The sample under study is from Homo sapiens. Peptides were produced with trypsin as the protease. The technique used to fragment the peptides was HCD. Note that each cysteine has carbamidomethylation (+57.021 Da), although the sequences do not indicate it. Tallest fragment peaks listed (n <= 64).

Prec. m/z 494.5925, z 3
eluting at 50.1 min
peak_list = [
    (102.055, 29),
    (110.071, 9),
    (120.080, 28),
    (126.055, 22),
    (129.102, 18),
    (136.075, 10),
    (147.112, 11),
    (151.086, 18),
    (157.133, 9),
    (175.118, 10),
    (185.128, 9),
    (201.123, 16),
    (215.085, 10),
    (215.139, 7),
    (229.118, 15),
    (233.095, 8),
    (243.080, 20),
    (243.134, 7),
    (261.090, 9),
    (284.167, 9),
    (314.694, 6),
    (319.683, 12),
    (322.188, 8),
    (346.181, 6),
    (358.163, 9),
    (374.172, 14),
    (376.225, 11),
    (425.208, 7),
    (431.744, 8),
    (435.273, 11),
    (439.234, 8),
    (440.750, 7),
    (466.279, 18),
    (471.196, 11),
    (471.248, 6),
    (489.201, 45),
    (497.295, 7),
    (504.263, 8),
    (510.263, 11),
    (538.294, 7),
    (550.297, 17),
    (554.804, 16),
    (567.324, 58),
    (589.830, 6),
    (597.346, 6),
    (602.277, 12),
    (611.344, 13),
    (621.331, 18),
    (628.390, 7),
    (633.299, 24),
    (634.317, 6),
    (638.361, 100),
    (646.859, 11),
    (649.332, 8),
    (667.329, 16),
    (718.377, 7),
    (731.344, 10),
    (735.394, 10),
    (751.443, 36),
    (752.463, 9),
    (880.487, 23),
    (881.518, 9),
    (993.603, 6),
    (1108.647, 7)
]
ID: [+42.0106]-M[+15.9949]ALDIEIATYRK, confident
Formula: C65H108N16O21S
Calculated mass: 1480.7596 Da
Precursor neutral mass: 1480.756 Da
Order not shown by the fragments: Y10-R11
Fragment assignments:
147.112 y1
466.279 y3
567.324 y4
284.167 y4^2
638.361 y5
319.683 y5^2
751.443 y6
376.225 y6^2
880.487 y7
440.750 y7^2
497.295 y8^2
554.804 y9^2
611.344 y10^2
646.859 y11^2
261.090 b2
374.172 b3
489.201 b4
602.277 b5
129.102 y1-H2O
550.297 y4-NH3
621.331 y5-NH3
431.744 y7-H2O^2
243.080 b2-H2O
471.196 b4-H2O
667.329 b6-CH4SO
233.095 a2
346.181 a3
157.133 int. AL-CO
185.128 int. AL
201.123 int. LD-CO
215.139 int. IE-CO
229.118 int. LD
243.134 int. IE
358.163 int. DIE
102.055 imm E
136.075 imm Y